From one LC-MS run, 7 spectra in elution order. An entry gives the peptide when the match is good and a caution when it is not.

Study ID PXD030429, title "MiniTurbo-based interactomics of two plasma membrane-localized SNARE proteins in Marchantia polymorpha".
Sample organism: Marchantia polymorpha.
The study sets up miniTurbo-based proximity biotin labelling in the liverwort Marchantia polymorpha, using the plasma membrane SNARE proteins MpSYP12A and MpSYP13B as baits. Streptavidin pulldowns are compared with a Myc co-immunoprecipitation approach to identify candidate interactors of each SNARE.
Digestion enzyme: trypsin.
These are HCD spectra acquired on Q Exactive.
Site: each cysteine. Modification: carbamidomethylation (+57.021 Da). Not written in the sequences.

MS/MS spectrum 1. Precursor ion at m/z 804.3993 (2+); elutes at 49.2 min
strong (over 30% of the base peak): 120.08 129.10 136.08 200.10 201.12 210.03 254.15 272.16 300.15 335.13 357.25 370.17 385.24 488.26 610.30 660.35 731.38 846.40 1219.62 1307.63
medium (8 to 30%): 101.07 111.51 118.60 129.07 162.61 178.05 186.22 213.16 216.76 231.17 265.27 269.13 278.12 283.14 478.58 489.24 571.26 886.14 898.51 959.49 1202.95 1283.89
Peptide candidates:
* AGATSPYLDATAGAQGR at M+1, 0.99
Identified fragments:
488.26 y5
660.35 y7
731.38 y8
846.40 y9
959.49 y10
1219.62 y12
610.30 y12^2
129.07 b2
200.10 b3
283.14 b4-18
370.17 b5-18
101.07 a2
300.15 internal-LDA
489.24 internal-PYLD
136.08 imm(Y)

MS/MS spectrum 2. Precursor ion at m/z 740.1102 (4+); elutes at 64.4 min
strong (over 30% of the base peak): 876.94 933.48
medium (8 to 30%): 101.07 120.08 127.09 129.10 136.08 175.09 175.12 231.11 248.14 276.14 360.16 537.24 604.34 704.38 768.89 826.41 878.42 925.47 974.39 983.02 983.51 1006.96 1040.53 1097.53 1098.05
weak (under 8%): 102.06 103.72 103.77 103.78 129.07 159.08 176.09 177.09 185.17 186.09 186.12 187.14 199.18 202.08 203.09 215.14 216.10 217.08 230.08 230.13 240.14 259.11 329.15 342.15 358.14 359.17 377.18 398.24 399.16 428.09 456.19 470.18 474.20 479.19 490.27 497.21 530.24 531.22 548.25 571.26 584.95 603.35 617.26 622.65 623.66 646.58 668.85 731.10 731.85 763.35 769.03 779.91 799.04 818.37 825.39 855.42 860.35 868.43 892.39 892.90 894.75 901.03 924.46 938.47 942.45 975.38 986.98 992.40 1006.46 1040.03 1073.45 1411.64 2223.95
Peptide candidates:
* QFTGGGSQDNVITDEAELQRHQQLER at M+1, 0.99
Identified fragments:
175.12 y1
604.34 y9^2
668.85 y10^2
704.38 y11^2
768.89 y12^2
826.41 y13^2
876.94 y14^2
584.95 y14^3
933.48 y15^2
622.65 y15^3
983.02 y16^2
1040.03 y17^2
1097.53 y18^2
276.14 b2
377.18 b3
548.25 b6
763.35 b8
992.40 b10
868.43 y14-17^2
924.46 y15-18^2
259.11 b2-17
359.17 b3-18
360.16 b3-17
474.20 b5-17
530.24 b6-18
531.22 b6-17
617.26 b7-18
860.35 b9-18
974.39 b10-18
975.38 b10-17
1073.45 b11-18
101.07 a1
248.14 a2
159.08 internal-TG
187.14 internal-IT-28
202.08 internal-GGS
215.14 internal-IT
216.10 internal-SQ
217.08 internal-TD
230.08 internal-DN
329.15 internal-DNV
358.14 internal-QDN
102.06 imm(E)
120.08 imm(F)

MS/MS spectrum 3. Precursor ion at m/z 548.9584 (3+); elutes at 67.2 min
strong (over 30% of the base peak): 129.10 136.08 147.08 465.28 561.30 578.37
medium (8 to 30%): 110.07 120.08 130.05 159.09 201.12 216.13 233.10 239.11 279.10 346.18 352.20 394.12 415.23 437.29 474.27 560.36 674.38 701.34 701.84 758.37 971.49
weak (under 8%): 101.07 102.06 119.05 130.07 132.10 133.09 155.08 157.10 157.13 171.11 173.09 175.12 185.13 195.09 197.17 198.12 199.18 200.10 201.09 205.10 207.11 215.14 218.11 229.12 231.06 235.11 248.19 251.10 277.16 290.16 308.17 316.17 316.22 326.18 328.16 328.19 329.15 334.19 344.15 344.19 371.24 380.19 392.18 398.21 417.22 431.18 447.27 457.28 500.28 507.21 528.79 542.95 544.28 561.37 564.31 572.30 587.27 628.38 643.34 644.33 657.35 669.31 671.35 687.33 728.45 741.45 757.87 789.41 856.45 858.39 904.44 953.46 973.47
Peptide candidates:
* KIDDDWELKRPDL at M+2, 0.55
Identified fragments:
132.10 y1
500.28 y4
628.38 y5
741.45 y6
371.24 y6^2
528.79 y8^2
701.34 y11^2
757.87 y12^2
587.27 b5
229.12 y2-18
102.06 imm(E)
159.09 imm(W)
701.84 y11^2 M+1
758.37 y12^2 M+1

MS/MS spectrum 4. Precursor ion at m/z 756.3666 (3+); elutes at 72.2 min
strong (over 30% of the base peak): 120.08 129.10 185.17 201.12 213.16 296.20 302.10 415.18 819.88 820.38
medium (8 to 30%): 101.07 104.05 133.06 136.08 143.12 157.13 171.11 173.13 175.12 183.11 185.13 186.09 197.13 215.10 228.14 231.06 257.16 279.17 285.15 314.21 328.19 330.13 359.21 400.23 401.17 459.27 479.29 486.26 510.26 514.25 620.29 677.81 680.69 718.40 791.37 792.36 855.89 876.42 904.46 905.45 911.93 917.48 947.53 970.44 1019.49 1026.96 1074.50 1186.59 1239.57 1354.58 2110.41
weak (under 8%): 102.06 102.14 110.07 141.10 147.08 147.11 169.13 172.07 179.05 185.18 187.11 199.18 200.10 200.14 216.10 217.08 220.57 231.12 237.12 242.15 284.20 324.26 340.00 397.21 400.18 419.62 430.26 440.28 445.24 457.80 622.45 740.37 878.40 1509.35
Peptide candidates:
* IVDDAIGAGVDGYDADMKNAVR at M+2, 0.99
Identified fragments:
175.12 y1
459.27 y4
718.40 y6
904.46 y8
1019.49 y9
1239.57 y11
620.29 y11^2
1354.58 y12
677.81 y12^2
791.37 y15^2
819.88 y16^2
876.42 y17^2
911.93 y18^2
1026.96 y20^2
213.16 b2
328.19 b3
514.25 b5
257.16 y2-17
185.17 a2
486.26 a5
186.09 internal-GAG
228.14 internal-AGV
242.15 internal-AIG
285.15 internal-NAV
302.10 internal-DDA
330.13 internal-VDD
401.17 internal-VDDA
415.18 internal-DDAI
104.05 imm(M)
136.08 imm(Y)
820.38 y16^2 M+1

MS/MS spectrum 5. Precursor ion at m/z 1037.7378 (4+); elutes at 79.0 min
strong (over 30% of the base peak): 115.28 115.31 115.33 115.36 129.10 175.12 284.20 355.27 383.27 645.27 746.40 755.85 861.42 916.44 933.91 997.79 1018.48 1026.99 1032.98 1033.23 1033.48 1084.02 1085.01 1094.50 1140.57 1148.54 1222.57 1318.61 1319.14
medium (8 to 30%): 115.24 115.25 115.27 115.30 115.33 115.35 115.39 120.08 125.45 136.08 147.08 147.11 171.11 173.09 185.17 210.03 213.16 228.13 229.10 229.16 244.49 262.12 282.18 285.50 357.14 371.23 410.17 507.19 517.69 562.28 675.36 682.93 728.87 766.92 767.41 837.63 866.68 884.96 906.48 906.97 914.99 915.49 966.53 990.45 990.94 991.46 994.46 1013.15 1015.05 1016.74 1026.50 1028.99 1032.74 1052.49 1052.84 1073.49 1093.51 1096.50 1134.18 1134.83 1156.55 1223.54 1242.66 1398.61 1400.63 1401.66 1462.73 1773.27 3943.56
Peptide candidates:
* SSEQPLRTAADEDVIRPADDIPGSDCKETMDALCNLR at M+2, 0.90
Identified fragments:
175.12 y1
562.28 y4
675.36 y5
746.40 y6
861.42 y7
1093.51 y9
1222.57 y10
755.85 y12^2
933.91 y16^2
990.45 y17^2
1156.55 b11
1400.63 b13
884.96 b16^2
1026.50 b19^2
1084.02 b20^2
1140.57 b21^2
1318.61 b25^2
1018.48 b28^3
1134.18 b31^3
1096.50 y19-18^2
147.08 a2
1032.74 precursor-18^4
1032.98 precursor-17^4
357.14 internal-PGSD
645.27 internal-PGSDCK
1033.23 precursor-17^4 M+1
1033.48 precursor-17^4 M+2

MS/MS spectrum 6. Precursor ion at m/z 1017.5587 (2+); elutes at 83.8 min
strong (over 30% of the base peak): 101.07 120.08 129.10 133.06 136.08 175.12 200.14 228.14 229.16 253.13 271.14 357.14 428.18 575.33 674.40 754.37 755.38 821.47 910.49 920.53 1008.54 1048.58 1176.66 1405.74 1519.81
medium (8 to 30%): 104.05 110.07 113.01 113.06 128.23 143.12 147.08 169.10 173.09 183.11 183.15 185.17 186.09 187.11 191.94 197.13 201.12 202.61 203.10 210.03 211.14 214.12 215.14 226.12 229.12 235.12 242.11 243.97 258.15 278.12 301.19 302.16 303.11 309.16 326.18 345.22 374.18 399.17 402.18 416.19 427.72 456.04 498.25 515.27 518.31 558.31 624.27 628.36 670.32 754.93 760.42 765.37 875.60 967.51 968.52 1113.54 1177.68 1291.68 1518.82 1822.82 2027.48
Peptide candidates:
* VNGMLLNDKQVFVGPFVR at M+1, 0.99
Identified fragments:
175.12 y1
518.31 y4
575.33 y5
674.40 y6
821.47 y7
920.53 y8
1048.58 y9
1405.74 y12
1518.82 y13
910.49 y16^2
967.51 y17^2
214.12 b2
271.14 b3
402.18 b4
515.27 b5
628.36 b6
558.31 y5-17
253.13 b3-18
498.25 b5-17
374.18 a4
1008.54 precursor-17^2
302.16 internal-GML
303.11 internal-NGM
416.19 internal-NGML
101.07 imm(Q)
104.05 imm(M)
120.08 imm(F)
1519.81 y13 M+1

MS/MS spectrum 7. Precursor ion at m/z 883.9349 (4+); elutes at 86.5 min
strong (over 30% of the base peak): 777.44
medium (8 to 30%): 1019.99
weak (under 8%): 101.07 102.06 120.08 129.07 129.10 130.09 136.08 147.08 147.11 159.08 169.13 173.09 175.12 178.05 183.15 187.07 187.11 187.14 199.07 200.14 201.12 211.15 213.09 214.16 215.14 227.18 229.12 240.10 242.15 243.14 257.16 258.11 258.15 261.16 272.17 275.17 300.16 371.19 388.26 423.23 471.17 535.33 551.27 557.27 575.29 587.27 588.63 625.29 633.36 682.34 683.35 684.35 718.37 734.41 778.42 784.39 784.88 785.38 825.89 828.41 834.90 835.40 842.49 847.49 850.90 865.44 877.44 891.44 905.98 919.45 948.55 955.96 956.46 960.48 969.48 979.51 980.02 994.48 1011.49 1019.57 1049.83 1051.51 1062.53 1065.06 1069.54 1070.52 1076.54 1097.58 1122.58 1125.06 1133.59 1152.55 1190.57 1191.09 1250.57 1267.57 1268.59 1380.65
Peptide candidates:
* RYYTVTGQKPDEETLEQIIDTGESENFLQK at M+1, 0.99
Identified fragments:
147.11 y1
275.17 y2
388.26 y3
535.33 y4
778.42 y6
865.44 y7
994.48 y8
1051.51 y9
1152.55 y10
1267.57 y11
1380.65 y12
683.35 b5
784.39 b6
969.48 b8
1097.58 b9
834.90 b14^2
891.44 b15^2
955.96 b16^2
1019.99 b17^2
1076.54 b18^2
1190.57 b20^2
129.10 y1-18
130.09 y1-17
257.16 y2-18
258.15 y2-17
1250.57 y11-17
625.29 y11-18^2
825.89 b14-18^2
1011.49 b17-17^2
371.19 internal-LEQ
471.17 internal-PDEE
101.07 imm(Q)
102.06 imm(E)
120.08 imm(F)
136.08 imm(Y)
835.40 b14^2 M+1
956.46 b16^2 M+1